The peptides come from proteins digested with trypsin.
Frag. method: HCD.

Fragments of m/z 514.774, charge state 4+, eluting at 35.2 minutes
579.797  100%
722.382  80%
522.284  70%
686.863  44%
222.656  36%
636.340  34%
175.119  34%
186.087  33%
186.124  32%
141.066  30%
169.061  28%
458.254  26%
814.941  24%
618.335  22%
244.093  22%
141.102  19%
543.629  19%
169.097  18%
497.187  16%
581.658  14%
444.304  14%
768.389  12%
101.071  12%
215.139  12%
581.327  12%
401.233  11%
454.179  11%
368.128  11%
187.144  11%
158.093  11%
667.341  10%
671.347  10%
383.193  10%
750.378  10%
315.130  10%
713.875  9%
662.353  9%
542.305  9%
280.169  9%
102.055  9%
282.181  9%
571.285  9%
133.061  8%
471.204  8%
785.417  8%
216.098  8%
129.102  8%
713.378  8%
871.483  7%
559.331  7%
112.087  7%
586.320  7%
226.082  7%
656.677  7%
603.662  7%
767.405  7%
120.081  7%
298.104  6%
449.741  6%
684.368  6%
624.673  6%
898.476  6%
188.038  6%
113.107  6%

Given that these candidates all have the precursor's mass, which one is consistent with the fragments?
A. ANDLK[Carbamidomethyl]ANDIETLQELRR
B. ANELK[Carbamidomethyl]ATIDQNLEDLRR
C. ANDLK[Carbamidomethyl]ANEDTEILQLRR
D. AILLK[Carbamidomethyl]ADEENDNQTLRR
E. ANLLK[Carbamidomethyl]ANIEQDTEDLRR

B.

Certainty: 90%
Assignments:
101.071,Q immonium
102.055,E immonium
112.087,R-NH3 immonium
158.093,a2
169.061,b2-NH3
175.119,y1
186.087,b2
187.144,internal TI-CO
215.139,internal TI
216.098,internal NE-CO
222.656,y3++
226.082,internal NE-H2O
244.093,internal NE
280.169,y4++
298.104,b3-NH3
315.130,b3
401.233,y6++
444.304,y3
449.741,y7-NH3++
458.254,y7++
522.284,y8++
542.305,y4-NH3
543.629,y13+++
559.331,y4
579.797,y9++
581.327,y14+++
581.658,y14+++ iso1
636.340,y10++
662.353,y16+++
667.341,b6-NH3
671.347,y5-NH3
684.368,b6
686.863,y11++
713.378,y12-H2O++
713.875,y12-NH3++
722.382,y12++
767.405,b7-H2O
768.389,b7-NH3
785.417,b7
814.941,y13++
871.483,y14++
898.476,y7-NH3